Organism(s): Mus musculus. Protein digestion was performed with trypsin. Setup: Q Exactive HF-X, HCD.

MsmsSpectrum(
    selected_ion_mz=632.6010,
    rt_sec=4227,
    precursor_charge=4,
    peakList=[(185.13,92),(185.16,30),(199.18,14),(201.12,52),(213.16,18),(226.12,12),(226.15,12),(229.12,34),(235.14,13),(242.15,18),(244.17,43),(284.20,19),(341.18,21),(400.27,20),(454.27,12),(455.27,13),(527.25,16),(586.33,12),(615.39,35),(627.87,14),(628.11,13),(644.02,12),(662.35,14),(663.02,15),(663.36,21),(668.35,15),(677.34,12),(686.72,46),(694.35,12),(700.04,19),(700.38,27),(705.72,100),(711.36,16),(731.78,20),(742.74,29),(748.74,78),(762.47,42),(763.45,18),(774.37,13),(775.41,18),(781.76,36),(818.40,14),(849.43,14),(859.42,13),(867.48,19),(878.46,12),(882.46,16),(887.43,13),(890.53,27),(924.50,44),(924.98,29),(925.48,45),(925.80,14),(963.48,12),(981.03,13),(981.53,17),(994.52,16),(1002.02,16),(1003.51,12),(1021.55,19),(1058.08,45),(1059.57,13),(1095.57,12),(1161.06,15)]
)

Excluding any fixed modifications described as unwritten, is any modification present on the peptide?
No, none to report.

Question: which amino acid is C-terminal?
The residue is lysine (K).

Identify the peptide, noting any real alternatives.
1. ALVEGPLNNLRESLMQFSKPRK (prob. 99%)

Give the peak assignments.
y18³⁺ at 705.72 | b2 at 185.13 | y19³⁺ at 748.74 | internal SL at 201.12 | y17³⁺ at 686.72 | y18²⁺ at 1058.08 | y15²⁺ at 924.50 | y6 at 762.47 | y20³⁺ at 781.76 | y5 at 615.39 | internal VE at 229.12 | internal LV-CO at 185.16 | y7 at 890.53 | y3 at 400.27 | b3 at 284.20 | y14²⁺ at 867.48 | internal LV at 213.16 | y16²⁺ iso1 at 981.53 | y16²⁺ at 981.03 | internal KP at 226.15

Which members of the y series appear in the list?
y3, y5, y6, y7, y14, y15, y16, y17, y18, y19 and y20.

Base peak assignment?
The identity of the m/z 705.72 peak is y18³⁺: the last 18 residues (GPLNNLRESLMQFSKPRK), charge 3+.

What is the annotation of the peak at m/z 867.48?
The ion y14²⁺ accounts for m/z 867.48: the last 14 residues (NLRESLMQFSKPRK), charge 2+.